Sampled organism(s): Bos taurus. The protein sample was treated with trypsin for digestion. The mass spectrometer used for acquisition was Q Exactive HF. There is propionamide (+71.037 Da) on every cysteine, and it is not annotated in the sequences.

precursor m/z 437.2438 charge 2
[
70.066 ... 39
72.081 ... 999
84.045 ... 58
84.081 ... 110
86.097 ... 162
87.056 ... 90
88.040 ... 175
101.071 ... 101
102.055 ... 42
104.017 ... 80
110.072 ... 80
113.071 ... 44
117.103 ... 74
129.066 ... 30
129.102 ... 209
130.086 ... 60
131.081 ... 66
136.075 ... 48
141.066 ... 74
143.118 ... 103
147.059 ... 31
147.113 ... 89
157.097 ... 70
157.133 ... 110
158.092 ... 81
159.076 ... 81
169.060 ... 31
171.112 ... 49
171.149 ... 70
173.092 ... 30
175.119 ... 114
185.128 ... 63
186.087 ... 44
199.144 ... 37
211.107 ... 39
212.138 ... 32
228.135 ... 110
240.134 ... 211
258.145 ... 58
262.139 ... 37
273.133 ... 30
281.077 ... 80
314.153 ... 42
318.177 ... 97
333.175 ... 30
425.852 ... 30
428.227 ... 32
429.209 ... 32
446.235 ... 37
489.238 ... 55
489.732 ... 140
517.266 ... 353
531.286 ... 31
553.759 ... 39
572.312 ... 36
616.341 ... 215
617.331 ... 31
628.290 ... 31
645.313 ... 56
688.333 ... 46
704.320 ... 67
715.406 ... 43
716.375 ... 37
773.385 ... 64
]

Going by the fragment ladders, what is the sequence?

The precursor m/z of 437.2438 at charge 2+ translates to a neutral mass of 872.473 Da.

Stepping through the y ions from the C-terminus, beginning from water plus a proton (19.018):
y1 147.113: +128.095 = K
y ion 318.177: +171.064 = maybe G + N; order not shown
y ion 446.235: +128.058 = Q
y ion 616.341: +170.106 = maybe A + V, or G + L/I; order not shown
y ion 715.406: +99.065 = V
From the final y ion to the whole peptide (MH+): 158.07 = maybe A + S, or G + T; order not shown

Beginning at a proton (1.007), read the b ions from the N-terminus:
b2 159.076: +158.069 = maybe A + S, or G + T; order not shown
b3 258.145: +99.069 = V

These steps get as far as [158.069]V[170.106]Q[171.064]K, leaving the gaps open.

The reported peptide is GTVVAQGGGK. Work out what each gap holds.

GT weighs 158.069, for the gap of 158.069.
VA weighs 170.106, for the gap of 170.106.
GGG weighs 171.064, for the gap of 171.064.
The peptide's calculated mass is 872.472 Da.

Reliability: 99%
Identified fragments:
- 72.08: immonium V
- 84.05: immonium Q-17
- 84.08: immonium K-17
- 101.07: immonium Q
- 129.10: y1-18
- 130.09: y1-17
- 131.08: a2
- 141.07: b2-18
- 143.12: int. VA-28
- 147.11: y1
- 158.09: int. QG-28
- 159.08: b2
- 171.11: int. VA
- 171.15: int. VV-28
- 186.09: int. QG
- 199.14: int. VV
- 240.13: b3-18
- 258.15: b3
- 318.18: y4
- 429.21: y5-17
- 446.24: y5
- 616.34: y7
- 715.41: y8